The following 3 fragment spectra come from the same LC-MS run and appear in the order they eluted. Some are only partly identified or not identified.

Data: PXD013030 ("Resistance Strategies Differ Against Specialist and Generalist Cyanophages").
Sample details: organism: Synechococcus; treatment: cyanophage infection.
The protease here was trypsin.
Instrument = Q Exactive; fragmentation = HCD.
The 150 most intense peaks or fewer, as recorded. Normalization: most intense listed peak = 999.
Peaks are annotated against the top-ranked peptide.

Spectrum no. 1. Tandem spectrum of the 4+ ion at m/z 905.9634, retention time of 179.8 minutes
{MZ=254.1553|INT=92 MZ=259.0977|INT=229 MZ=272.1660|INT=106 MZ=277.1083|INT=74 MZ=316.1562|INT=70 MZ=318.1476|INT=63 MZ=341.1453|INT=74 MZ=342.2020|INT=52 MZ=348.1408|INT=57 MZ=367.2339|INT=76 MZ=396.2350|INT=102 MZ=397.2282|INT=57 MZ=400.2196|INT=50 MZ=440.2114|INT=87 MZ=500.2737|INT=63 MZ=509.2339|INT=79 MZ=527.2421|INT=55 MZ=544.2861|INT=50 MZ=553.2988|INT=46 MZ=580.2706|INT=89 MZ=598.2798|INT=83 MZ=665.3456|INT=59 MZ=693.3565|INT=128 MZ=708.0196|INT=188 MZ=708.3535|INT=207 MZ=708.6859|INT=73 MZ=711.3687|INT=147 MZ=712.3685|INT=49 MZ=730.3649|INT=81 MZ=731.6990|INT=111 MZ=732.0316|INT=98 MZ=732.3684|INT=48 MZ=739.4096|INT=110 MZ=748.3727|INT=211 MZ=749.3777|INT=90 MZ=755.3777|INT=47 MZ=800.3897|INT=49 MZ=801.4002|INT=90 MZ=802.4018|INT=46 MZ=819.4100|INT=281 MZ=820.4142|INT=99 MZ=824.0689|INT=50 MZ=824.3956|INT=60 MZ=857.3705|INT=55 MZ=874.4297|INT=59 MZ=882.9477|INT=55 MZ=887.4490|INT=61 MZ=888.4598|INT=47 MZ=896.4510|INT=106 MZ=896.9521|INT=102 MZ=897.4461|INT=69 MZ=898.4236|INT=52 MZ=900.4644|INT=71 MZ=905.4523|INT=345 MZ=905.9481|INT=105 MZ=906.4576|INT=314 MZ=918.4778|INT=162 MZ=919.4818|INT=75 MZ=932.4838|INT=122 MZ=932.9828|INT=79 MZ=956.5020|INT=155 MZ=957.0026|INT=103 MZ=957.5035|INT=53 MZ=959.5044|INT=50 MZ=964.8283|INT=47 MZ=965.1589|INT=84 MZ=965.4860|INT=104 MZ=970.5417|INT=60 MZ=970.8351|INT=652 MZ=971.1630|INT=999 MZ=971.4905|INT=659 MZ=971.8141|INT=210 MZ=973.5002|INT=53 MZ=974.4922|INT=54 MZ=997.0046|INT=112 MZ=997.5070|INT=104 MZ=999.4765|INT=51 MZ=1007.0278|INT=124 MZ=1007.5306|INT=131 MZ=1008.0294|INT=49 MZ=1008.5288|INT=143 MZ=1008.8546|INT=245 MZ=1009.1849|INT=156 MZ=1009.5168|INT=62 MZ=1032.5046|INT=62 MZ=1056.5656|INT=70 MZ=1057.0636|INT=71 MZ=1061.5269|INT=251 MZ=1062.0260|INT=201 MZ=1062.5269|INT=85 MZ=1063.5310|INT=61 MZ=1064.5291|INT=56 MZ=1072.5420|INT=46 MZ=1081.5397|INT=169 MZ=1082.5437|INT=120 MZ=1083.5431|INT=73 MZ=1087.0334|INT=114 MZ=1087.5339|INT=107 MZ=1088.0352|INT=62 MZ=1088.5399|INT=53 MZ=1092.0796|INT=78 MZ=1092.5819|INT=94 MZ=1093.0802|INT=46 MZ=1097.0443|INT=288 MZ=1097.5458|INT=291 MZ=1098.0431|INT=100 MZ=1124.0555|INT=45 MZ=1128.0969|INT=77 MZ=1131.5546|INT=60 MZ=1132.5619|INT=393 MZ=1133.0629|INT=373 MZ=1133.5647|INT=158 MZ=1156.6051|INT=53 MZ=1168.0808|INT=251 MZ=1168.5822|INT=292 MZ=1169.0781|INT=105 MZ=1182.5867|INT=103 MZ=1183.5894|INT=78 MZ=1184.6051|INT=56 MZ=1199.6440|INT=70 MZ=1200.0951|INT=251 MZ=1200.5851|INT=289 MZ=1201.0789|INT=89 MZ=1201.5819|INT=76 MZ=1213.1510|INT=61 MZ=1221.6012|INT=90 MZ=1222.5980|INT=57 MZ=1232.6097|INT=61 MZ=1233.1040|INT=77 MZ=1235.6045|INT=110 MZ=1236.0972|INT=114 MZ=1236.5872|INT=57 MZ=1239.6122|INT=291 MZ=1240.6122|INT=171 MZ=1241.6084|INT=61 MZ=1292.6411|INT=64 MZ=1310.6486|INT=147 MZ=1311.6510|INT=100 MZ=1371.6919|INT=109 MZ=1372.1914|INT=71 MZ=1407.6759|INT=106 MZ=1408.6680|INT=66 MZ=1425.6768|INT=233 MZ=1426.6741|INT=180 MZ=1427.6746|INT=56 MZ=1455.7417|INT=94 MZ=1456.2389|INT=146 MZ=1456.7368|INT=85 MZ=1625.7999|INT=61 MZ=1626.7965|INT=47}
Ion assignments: 959.5044 = y8; 956.5020 = y16++; 1007.0278 = y17++ +T; 1056.5656 = y18++ +V; 1092.0796 = y19++ +A; 1199.6440 = y21++ +SQ; 1371.6919 = y24++ +SEQ; 1455.7417 = y26++ +PA; 970.8351 = y26+++; 1008.5288 = y27+++ +L; 341.1453 = b4; 527.2421 = b6 +SV; 598.2798 = b7 +A; 711.3687 = b8 +L; 1156.6051 = y10-NH3; 509.2339 = b6-H2O; 580.2706 = b7-H2O; 693.3565 = b8-H2O; 400.2196 = internal QAVT; 712.3685 = b8 13C; 957.0026 = y16++ 13C; 957.5035 = y16++ 13C2; 971.1630 = y26+++ 13C; 971.4905 = y26+++ 13C2; 1007.5306 = y17++ 13C; 1008.0294 = y17++ 13C2; 1008.8546 = y27+++ 13C; 1009.1849 = y27+++ 13C2; 1009.5168 = y27+++ 13C3; 1057.0636 = y18++ 13C; 1092.5819 = y19++ 13C; 1093.0802 = y19++ 13C2; 1372.1914 = y24++ 13C; 1456.2389 = y26++ 13C; 1456.7368 = y26++ 13C2
Candidates, best first:
1. GGPESVALPASEQSQAVTPVK(cam)VEEVDADLEDLKR 15%
2. GGPESVALPASEQSQAVTPVKVEEVDADLEDLK(cam)R 5%
3. GGPESVALPASEQSQAVTPVKVE(cam)EVDADLEDLKR 5%
4. GGPESVALPASEQSQAVTPVKVEE(cam)VDADLEDLKR 5%
Same sequence; the site is what is uncertain.

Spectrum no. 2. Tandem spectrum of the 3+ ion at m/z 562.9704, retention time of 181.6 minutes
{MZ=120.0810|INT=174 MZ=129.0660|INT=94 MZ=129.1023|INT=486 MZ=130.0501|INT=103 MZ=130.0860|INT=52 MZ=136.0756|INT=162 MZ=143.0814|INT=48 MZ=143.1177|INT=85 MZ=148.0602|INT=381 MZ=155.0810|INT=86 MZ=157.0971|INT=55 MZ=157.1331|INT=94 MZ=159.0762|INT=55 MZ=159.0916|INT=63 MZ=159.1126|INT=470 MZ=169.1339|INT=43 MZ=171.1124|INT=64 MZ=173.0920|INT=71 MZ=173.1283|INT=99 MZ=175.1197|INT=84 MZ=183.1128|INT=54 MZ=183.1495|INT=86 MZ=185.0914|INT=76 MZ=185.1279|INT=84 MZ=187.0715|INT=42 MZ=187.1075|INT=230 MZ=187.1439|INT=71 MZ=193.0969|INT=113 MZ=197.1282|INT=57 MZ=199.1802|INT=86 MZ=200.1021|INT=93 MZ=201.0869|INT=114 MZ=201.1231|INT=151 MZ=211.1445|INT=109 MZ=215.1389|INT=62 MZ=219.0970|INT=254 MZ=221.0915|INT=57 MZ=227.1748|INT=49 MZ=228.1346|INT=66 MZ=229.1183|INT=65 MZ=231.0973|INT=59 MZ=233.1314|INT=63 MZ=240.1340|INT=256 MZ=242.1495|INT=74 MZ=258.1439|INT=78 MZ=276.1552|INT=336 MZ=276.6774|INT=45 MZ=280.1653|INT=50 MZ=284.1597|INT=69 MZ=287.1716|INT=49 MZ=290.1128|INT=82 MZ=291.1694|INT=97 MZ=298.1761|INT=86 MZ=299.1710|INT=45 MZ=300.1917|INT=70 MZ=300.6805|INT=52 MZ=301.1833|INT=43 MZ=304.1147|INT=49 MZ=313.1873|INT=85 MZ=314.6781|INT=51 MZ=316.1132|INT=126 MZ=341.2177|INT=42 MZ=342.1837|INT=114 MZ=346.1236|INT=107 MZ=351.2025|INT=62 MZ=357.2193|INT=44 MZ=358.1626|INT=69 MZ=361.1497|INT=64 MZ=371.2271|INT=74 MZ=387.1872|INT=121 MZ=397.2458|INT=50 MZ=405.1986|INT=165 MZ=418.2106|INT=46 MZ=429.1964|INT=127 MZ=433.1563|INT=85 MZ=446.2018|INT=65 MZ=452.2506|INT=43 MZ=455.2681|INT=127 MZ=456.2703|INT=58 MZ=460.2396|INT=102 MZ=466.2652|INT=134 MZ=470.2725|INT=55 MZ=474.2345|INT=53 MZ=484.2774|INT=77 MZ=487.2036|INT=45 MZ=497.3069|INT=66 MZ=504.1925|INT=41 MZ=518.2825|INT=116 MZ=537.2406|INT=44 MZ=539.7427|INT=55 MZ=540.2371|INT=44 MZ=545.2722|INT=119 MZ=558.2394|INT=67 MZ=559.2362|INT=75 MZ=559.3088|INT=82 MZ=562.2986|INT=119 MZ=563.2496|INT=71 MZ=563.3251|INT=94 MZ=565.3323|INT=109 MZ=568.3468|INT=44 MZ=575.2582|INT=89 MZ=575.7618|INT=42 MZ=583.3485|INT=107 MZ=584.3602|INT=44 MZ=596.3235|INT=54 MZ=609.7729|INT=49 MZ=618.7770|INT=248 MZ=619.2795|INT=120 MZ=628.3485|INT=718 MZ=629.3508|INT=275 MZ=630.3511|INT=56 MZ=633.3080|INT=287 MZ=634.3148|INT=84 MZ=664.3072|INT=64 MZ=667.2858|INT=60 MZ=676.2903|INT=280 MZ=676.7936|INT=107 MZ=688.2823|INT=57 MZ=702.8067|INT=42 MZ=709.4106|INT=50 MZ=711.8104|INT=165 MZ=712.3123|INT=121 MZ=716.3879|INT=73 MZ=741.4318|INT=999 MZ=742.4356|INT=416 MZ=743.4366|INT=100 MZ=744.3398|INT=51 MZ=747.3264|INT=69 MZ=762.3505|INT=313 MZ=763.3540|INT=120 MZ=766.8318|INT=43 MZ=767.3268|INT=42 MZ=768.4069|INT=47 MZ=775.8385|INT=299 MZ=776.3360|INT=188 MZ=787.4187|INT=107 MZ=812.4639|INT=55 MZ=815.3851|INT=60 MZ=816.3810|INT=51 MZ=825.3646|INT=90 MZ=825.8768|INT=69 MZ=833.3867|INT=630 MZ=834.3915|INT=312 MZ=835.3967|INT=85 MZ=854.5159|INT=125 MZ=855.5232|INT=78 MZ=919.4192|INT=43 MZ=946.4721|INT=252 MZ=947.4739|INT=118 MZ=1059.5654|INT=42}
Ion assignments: 148.0602 = y1 +E; 276.1552 = y2 +K; 405.1986 = y3 +E; 518.2825 = y4 +I; 633.3080 = y5 +D; 762.3505 = y6 +E; 833.3867 = y7 +A; 946.4721 = y8 +I; 1059.5654 = y9 +I; 159.0762 = b2 +TG; 287.1716 = b3 +K; 497.3069 = b5 +PL; 628.3485 = b6 +M; 314.6781 = b6++; 741.4318 = b7 +I; 854.5159 = b8 +I; 130.0501 = y1-H2O; 258.1439 = y2-H2O; 387.1872 = y3-H2O; 744.3398 = y6-H2O; 815.3851 = y7-H2O; 316.1132 = internal AED; 342.1837 = internal PLM; 358.1626 = internal EDI; 371.2271 = internal IEK; 429.1964 = internal IAED; 455.2681 = internal PLMI; 487.2036 = internal EDIE; 456.2703 = internal PLMI 13C; 629.3508 = b6 13C; 630.3511 = b6 13C2; 634.3148 = y5 13C; 742.4356 = b7 13C; 743.4366 = b7 13C2; 763.3540 = y6 13C; 816.3810 = y7-H2O 13C; 834.3915 = y7 13C; 835.3967 = y7 13C2; 855.5232 = b8 13C; 947.4739 = y8 13C
Candidates, best first:
1. TGKPLMIIAEDIEKE 99%

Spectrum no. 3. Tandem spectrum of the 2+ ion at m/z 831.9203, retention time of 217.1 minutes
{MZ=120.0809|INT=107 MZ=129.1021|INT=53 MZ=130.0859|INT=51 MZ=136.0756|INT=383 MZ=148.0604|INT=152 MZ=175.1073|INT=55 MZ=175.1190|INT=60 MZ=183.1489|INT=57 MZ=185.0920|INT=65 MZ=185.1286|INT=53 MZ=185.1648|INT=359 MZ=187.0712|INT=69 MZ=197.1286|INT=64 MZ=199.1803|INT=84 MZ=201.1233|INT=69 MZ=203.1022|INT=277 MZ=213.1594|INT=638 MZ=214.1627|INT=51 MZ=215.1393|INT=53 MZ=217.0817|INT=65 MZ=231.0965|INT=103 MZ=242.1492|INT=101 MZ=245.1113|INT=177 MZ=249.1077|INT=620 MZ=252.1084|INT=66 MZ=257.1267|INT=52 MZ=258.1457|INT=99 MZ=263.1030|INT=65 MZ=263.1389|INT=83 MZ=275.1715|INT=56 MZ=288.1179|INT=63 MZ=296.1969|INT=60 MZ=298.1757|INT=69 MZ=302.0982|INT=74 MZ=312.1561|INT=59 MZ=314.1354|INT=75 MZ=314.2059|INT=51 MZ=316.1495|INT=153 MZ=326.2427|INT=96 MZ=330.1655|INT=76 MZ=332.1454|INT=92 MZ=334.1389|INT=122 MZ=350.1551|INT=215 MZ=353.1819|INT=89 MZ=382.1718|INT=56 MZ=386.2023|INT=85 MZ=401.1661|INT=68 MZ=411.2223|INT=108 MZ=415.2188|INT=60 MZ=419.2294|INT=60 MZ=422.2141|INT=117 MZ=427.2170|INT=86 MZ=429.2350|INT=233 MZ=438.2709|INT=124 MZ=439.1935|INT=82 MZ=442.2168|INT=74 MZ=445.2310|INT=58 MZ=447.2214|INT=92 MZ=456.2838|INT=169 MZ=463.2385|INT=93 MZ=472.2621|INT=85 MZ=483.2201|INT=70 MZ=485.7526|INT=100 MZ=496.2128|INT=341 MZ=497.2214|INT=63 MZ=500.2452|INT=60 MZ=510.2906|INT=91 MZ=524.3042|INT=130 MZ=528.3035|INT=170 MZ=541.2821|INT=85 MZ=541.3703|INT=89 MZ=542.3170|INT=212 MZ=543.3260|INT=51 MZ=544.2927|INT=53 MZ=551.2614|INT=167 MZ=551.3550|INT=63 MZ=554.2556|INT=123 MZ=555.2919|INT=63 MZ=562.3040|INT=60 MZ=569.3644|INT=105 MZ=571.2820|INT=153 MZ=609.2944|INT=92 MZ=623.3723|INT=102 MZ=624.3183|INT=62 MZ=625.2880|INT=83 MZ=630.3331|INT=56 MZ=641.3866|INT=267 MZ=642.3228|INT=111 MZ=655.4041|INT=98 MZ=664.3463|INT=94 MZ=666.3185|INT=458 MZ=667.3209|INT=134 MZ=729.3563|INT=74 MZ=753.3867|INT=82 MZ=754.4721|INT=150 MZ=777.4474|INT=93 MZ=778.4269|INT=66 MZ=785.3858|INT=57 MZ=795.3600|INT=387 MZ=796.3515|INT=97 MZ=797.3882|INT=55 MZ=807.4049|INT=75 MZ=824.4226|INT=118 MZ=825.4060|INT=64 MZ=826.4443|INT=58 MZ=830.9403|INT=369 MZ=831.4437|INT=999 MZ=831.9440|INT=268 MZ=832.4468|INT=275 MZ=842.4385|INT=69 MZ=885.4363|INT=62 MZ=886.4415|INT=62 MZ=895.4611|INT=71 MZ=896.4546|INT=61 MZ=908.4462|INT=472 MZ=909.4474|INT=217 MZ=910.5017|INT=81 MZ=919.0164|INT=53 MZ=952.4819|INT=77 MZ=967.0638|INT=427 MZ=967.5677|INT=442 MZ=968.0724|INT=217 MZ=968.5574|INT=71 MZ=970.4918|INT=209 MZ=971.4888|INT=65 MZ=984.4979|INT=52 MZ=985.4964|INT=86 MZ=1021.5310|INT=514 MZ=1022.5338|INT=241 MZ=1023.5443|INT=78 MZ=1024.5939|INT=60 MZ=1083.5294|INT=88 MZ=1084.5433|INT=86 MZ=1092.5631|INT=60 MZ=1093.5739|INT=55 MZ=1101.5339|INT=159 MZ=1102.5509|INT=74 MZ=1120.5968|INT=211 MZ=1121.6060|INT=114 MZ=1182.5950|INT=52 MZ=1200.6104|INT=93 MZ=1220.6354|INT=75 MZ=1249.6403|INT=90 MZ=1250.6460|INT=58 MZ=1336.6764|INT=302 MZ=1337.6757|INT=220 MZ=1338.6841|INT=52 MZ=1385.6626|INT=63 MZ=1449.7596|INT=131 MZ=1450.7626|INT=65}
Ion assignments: 148.0604 = y1 +E; 249.1077 = y2 +T; 350.1551 = y3 +T; 463.2385 = y4 +L; 562.3040 = y5 +V; 1021.5310 = y10; 1092.5631 = y11 +A; 258.1457 = b3 +SGL; 386.2023 = b4 +Q; 500.2452 = b5 +N; 571.2820 = b6 +A; 642.3228 = b7 +A; 729.3563 = b8 +S; 842.4385 = b9 +I; 970.4918 = b11 +AG; 1101.5339 = b12 +M; 1200.6104 = b13 +V; 231.0965 = y2-H2O; 332.1454 = y3-H2O; 445.2310 = y4-H2O; 544.2927 = y5-H2O; 483.2201 = b5-NH3; 554.2556 = b6-NH3; 624.3183 = b7-H2O; 625.2880 = b7-NH3; 824.4226 = b9-H2O; 825.4060 = b9-NH3; 895.4611 = b10-H2O; 952.4819 = b11-H2O; 1083.5294 = b12-H2O; 1182.5950 = b13-H2O; 242.1492 = internal IAG; 257.1267 = internal NAA; 296.1969 = internal VLT-H2O; 314.2059 = internal VLT; 971.4888 = b11 13C; 1022.5338 = y10 13C; 1023.5443 = y10 13C2; 1093.5739 = y11 13C
Candidates, best first:
1. SGLQNAASIAGMVLTTE 99%